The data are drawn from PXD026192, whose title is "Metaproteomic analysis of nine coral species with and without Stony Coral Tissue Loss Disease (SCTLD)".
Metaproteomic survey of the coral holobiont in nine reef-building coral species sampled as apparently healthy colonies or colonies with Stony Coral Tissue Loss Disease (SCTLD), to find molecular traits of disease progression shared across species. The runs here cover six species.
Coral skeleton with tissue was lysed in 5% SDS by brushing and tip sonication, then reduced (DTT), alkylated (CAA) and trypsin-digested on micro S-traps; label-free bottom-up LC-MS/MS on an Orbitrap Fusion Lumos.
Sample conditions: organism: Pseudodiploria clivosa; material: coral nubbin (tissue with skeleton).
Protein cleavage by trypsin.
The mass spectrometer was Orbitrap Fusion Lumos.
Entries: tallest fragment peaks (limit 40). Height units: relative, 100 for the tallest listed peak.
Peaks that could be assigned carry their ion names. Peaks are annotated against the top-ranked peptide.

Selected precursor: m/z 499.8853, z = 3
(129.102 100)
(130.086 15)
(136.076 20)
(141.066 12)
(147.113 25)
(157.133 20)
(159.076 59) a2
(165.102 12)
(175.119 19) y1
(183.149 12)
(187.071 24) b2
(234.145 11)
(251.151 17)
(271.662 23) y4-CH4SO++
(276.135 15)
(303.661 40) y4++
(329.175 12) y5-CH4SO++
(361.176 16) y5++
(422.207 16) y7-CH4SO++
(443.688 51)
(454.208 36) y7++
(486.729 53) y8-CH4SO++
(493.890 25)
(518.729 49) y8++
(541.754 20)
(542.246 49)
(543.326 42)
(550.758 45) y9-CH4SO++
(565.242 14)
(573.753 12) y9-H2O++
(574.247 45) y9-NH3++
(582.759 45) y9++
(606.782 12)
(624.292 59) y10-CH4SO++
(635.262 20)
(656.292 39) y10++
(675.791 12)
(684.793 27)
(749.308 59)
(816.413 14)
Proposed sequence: DAFQEADDM[Oxidation]RQR [0.99]
Mods: oxidation on M9
Elemental formula: C59H92N20O24S
Calculated mass: 1496.6314 Da
Precursor mass error: +1.8 ppm
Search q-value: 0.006
Precursor neutral mass: 1496.634 Da